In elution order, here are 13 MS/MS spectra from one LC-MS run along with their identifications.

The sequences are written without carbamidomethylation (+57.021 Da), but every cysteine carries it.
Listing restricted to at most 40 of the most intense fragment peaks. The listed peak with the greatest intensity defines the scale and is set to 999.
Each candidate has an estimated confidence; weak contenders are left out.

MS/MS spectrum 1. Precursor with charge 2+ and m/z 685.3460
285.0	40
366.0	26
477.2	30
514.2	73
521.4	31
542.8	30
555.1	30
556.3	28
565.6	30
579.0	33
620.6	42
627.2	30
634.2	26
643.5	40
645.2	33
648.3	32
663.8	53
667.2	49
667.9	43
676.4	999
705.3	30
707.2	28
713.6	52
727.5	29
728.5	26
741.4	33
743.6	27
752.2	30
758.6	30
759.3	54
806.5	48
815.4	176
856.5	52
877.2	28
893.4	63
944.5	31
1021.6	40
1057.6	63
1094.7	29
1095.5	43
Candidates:
  AAAVIEGDETHTR 99%
Mods: none
Ion assignments: 514.2 -> y4 | 643.5 -> y5 | 676.4 -> prec-H2O 2+ | 727.5 -> b8 | 741.4 -> y6-NH3 | 815.4 -> y7 | 856.5 -> b9 | 944.5 -> y8 | 1057.6 -> y9

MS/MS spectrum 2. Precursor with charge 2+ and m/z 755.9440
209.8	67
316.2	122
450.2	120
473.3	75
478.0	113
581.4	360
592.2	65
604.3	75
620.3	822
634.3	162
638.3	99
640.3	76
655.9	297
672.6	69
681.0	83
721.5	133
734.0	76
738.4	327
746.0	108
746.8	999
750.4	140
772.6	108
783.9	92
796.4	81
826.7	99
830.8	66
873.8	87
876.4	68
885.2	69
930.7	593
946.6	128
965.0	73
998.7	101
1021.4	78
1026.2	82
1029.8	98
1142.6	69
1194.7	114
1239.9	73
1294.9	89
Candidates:
  AEAPLVGTGIEGVVAK 99%
Mods: none
Ion assignments: 473.3 -> y5 | 581.4 -> b6 | 620.3 -> y13 2+ or b7-H2O | 638.3 -> b7 | 655.9 -> y14 2+ | 721.5 -> b8-H2O | 746.8 -> prec-H2O 2+ | 772.6 -> y8 | 796.4 -> b9 | 873.8 -> y9 | 930.7 -> y10 | 1029.8 -> y11 | 1142.6 -> y12 | 1194.7 -> b13 | 1239.9 -> y13

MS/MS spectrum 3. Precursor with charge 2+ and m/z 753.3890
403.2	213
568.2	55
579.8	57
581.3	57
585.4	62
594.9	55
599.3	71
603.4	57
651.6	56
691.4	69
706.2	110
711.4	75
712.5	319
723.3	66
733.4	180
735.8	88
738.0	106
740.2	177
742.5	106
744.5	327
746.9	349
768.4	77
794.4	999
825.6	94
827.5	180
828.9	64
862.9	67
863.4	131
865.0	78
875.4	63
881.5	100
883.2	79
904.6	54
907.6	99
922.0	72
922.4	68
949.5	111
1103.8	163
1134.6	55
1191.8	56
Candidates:
  RMDYIDINLGPAK 99%
Mods: none
Ion assignments: 403.2 -> b3 | 599.3 -> y6 | 712.5 -> y7 | 744.5 -> prec-H2O 2+ | 794.4 -> b6 | 827.5 -> y8 | 907.6 -> b7 | 1103.8 -> y10 | 1134.6 -> b9

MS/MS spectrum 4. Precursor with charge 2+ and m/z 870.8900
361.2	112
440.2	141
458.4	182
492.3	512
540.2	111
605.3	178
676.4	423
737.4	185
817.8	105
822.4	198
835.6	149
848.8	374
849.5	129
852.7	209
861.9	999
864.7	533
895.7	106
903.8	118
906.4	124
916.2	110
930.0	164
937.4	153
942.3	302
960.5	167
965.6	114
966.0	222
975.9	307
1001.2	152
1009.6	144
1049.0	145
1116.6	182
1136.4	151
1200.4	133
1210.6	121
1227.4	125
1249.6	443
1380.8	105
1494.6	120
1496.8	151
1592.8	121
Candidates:
  VFDSEEAASEAIMEGR 90%
Mods: none
Ion assignments: 361.2 -> y3 | 492.3 -> y4 | 605.3 -> y5 | 676.4 -> y6 | 849.5 -> b8 | 861.9 -> prec-H2O 2+ | 1136.4 -> b11 | 1249.6 -> b12 | 1494.6 -> y14

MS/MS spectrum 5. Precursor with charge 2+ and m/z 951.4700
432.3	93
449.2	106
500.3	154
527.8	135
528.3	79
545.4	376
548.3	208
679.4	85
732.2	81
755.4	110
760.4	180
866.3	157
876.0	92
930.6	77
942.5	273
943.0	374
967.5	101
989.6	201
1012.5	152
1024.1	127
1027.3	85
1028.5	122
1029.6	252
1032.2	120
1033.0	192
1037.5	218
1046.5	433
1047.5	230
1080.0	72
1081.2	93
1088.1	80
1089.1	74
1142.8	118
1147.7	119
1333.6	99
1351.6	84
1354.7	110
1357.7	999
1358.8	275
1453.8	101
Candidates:
  IGFNIPLTGDNPDVGASSK 99%
Mods: none
Ion assignments: 432.3 -> b4 | 449.2 -> y5 | 528.3 -> b5-NH3 | 545.4 -> b5 | 548.3 -> y6 | 679.4 -> y14 2+ | 755.4 -> b7 | 760.4 -> y8 | 942.5 -> prec-H2O 2+ | 989.6 -> y10 | 1028.5 -> b10 | 1029.6 -> y11-NH3 | 1046.5 -> y11 | 1047.5 -> y11 13C | 1142.8 -> b11 | 1147.7 -> y12 | 1354.7 -> b13 | 1357.7 -> y14 | 1358.8 -> y14 13C | 1453.8 -> b14

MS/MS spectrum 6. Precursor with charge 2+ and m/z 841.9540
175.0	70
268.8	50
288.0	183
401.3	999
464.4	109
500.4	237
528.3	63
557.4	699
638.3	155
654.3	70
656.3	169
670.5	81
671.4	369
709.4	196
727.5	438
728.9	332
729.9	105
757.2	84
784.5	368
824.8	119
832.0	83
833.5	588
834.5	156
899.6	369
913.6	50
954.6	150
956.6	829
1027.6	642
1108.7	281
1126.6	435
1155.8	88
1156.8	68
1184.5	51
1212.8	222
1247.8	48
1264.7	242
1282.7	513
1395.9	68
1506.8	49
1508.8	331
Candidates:
  LLDEGQAGDNIGVLLR 99%
Mods: none
Ion assignments: 175.0 -> y1 | 401.3 -> y3 | 500.4 -> y4 | 528.3 -> b5 | 557.4 -> y5 | 638.3 -> b6-H2O | 656.3 -> b6 | 670.5 -> y6 | 671.4 -> y13 2+ | 709.4 -> b7-H2O | 727.5 -> b7 | 728.9 -> y14 2+ | 784.5 -> y7 | 899.6 -> y8 | 956.6 -> y9 | 1027.6 -> y10 | 1108.7 -> b11-H2O | 1126.6 -> b11 | 1155.8 -> y11 | 1156.8 -> y11 13C | 1212.8 -> y12 | 1264.7 -> b13-H2O | 1282.7 -> b13 | 1395.9 -> b14 | 1508.8 -> b15

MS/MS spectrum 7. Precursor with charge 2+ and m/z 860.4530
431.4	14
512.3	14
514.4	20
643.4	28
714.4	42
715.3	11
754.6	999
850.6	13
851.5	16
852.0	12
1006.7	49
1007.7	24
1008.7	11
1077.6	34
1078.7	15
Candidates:
  LVPGFEAPVNLAYSSR 90%
Mods: none
Ion assignments: 512.3 -> y4 | 514.4 -> b5 | 643.4 -> b6 | 714.4 -> b7 | 715.3 -> b7 13C | 754.6 -> y14 2+ | 1077.6 -> y10 | 1078.7 -> y10 13C

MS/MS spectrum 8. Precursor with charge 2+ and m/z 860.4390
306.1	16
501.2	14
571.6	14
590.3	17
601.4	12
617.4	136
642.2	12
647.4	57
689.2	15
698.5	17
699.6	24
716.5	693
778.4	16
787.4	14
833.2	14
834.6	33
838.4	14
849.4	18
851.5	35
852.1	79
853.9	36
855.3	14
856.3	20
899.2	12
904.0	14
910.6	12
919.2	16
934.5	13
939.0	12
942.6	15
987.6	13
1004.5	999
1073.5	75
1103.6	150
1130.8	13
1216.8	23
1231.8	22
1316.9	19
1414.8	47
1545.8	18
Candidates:
  AVDAFLVPEMGNAVMR 99%
Mods: none
Ion assignments: 617.4 -> b6 | 647.4 -> y6 | 716.5 -> b7 | 851.5 -> prec-H2O 2+ | 1004.5 -> y9 | 1073.5 -> b10 | 1103.6 -> y10 | 1414.8 -> b14

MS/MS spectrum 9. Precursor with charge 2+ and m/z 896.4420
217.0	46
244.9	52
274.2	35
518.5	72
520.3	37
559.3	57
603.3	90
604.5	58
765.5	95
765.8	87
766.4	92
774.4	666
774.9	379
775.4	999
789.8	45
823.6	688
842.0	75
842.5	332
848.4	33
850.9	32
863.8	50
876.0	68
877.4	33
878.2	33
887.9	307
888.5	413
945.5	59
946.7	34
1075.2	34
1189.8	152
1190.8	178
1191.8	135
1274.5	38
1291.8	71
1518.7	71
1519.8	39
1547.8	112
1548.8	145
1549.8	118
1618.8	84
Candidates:
  FPPCTPFGIQEMIVR 99%
Mods: only the fixed ones
Ion assignments: 217.0 -> a2 | 274.2 -> y2 | 518.5 -> y4 | 603.3 -> b5 | 765.5 -> y13-H2O 2+ | 774.4 -> y13 2+ | 775.4 -> y6 | 887.9 -> prec-H2O 2+ | 888.5 -> y7 | 945.5 -> y8 | 946.7 -> y8 13C | 1189.8 -> y10 | 1274.5 -> b11 | 1518.7 -> b13 | 1519.8 -> b13 13C | 1547.8 -> y13

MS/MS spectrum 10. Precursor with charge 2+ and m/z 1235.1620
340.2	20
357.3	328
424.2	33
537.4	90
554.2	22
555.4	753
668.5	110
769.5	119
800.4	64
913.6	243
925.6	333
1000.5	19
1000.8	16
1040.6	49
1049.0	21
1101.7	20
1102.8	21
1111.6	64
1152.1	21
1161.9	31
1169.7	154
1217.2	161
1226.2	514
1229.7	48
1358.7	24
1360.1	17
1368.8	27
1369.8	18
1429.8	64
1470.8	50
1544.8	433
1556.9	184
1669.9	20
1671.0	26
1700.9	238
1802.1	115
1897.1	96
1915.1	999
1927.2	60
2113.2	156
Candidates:
  GKDLESGLLSTQEADGVTIPTPQL 99%
Mods: none
Ion assignments: 357.3 -> y3 | 537.4 -> y5-H2O | 555.4 -> y5 | 668.5 -> y6 | 769.5 -> y7 | 800.4 -> b8 | 913.6 -> b9 | 925.6 -> y9 | 1000.5 -> b10 | 1040.6 -> y10 | 1101.7 -> b11 | 1111.6 -> y11 | 1169.7 -> b23 2+ | 1226.2 -> prec-H2O 2+ | 1229.7 -> b12 | 1358.7 -> b13 | 1368.8 -> y13 | 1369.8 -> y13 13C | 1429.8 -> b14 | 1544.8 -> b15 | 1556.9 -> y15 | 1669.9 -> y16 | 1700.9 -> b17 | 1802.1 -> b18 | 1897.1 -> b19-H2O | 1915.1 -> b19 | 1927.2 -> y19 | 2113.2 -> b21

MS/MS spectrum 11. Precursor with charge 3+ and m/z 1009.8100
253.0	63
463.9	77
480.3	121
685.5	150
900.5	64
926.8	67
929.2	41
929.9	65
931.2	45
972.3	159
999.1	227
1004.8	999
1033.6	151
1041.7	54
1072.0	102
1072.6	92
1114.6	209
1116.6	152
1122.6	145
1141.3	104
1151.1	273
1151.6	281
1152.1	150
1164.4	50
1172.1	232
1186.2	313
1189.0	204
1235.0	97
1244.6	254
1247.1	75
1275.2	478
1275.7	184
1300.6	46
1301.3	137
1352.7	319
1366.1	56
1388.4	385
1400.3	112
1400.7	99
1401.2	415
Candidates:
  DHAGVGDFYGMFEAQTIFDKIPTPEGGK 90%
Mods: none
Ion assignments: 253.0 -> b2 | 463.9 -> y9 2+ | 480.3 -> b5 | 685.5 -> y7 | 926.8 -> y9 | 1004.8 -> y18 2+ | 1033.6 -> y19 2+ | 1041.7 -> y10 | 1122.6 -> a11 | 1172.1 -> b21 2+ | 1189.0 -> y21 2+ | 1352.7 -> y25 2+ | 1388.4 -> y26 2+

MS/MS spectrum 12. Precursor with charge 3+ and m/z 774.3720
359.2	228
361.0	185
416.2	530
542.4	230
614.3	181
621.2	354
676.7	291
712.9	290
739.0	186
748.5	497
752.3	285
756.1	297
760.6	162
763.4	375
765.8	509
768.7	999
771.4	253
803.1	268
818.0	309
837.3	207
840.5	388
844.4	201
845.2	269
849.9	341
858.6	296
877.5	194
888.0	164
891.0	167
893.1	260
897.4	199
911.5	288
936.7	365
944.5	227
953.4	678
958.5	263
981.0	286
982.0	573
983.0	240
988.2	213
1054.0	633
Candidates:
  DVMNYVNMIIGIDAENLGPDK 90%
Mods: none
Ion assignments: 359.2 -> y3 | 416.2 -> y4 | 621.2 -> y12 2+ | 768.7 -> prec-H2O 3+ | 849.9 -> y16 2+ | 888.0 -> b16-H2O 2+ | 944.5 -> b17-H2O 2+ | 953.4 -> b17 2+ | 958.5 -> y9 | 982.0 -> b18 2+ | 1054.0 -> y19 2+

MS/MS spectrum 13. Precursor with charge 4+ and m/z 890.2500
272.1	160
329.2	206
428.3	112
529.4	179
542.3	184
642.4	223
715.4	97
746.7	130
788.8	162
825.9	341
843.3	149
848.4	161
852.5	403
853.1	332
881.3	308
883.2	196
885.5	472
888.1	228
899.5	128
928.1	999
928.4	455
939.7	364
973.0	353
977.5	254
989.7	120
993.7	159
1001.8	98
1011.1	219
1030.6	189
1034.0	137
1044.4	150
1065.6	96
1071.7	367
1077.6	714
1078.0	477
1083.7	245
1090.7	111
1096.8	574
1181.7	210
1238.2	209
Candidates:
  IKHQEIVIPGYAAAIVGDVEEELPGWTITVGPR 90%
Mods: none
Ion assignments: 272.1 -> y2 | 329.2 -> y3 | 428.3 -> y4 | 529.4 -> y5 | 542.3 -> y10 2+ | 642.4 -> y6 | 746.7 -> b14 2+ | 825.9 -> b23 3+ | 848.4 -> b7 | 852.5 -> b16 2+ | 881.3 -> b17 2+ | 899.5 -> y16 2+ | 928.1 -> y17 2+ | 973.0 -> b27 3+ | 977.5 -> y18 2+ | 1030.6 -> a9 | 1034.0 -> y19 2+ | 1044.4 -> b29 3+ or b20-NH3 2+ | 1065.6 -> y10-H2O | 1077.6 -> b30 3+ | 1083.7 -> y10 | 1181.7 -> b22 2+ | 1238.2 -> b23 2+

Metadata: The analysed material came from Desulfosarcina variabilis str. Montpellier. Desulfosarcina variabilis 3be13, a sulfate-reducing bacterium, was grown on different organic substrates and analysed by shotgun proteomics. The design compares protein abundance across substrate adaptation conditions with biological replicates. Recorded for this sample: strain: 3be13; material: cell pellet. Protease: trypsin. Instrument: Bruker Daltonics amaZon series. Expect fragment mass errors of up to 0.5 m/z.